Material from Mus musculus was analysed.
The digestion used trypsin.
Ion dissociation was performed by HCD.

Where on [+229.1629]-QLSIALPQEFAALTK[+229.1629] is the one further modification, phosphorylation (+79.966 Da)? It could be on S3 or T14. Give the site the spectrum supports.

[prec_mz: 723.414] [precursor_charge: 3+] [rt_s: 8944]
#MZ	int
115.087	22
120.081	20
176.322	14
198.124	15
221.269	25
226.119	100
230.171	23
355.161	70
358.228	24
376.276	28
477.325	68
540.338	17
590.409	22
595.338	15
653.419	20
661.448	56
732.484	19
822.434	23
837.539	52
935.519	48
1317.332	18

The modification resides on S3; written in full, [+229.1629]-QLS[+79.9663]IALPQEFAALTK[+229.1629]. S3 accounts for y2 at 477.325, y4 at 661.448 and b6 at 935.519, which T14 cannot do.

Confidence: 0.99
Peak identities: imm F 120.08; int(PQ-CO) 198.12; int(PQ) 226.12; whole tag 230.17; int(PQE) 355.16; b1 358.23; y1 376.28; y2 477.33; b3-H3PO4 540.34; y3 590.41; b4-H3PO4 653.42; y4 661.45; y5 732.48; b5 822.43; b6-H3PO4 837.54; b6 935.52